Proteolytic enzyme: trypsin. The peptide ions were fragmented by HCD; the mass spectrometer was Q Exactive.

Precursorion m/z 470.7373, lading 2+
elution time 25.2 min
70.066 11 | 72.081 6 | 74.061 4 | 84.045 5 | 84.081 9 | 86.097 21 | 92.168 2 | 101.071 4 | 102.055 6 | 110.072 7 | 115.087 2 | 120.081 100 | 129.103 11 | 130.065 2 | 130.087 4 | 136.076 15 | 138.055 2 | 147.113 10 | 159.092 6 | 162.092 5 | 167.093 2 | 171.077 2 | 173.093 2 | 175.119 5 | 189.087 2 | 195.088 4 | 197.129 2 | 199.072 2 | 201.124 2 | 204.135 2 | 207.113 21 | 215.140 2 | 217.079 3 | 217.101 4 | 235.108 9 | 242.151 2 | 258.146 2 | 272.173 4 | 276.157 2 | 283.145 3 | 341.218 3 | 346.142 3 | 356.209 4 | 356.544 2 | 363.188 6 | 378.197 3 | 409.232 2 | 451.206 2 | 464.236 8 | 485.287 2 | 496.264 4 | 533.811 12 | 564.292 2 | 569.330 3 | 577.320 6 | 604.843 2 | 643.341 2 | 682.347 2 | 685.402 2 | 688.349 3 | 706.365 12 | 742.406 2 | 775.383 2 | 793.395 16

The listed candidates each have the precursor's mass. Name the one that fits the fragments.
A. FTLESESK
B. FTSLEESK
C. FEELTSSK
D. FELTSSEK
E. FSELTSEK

Candidate E.

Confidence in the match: very high, 99%
Matched peaks: 74.061 immonium T, 84.045 immonium E-H2O, 84.081 immonium K-NH3, 86.097 immonium L/I, 102.055 immonium E, 120.081 immonium F, 129.103 y1-H2O, 130.087 y1-NH3, 147.113 y1, 171.077 int. TS-H2O, 189.087 int. TS, 197.129 int. LT-H2O, 207.113 a2, 215.140 int. LT, 217.101 b2-H2O, 235.108 b2, 258.146 y2-H2O, 276.157 y2, 346.142 b3-H2O, 363.188 y3, 464.236 y4, 577.320 y5, 688.349 y6-H2O, 706.365 y6, 775.383 y7-H2O, 793.395 y7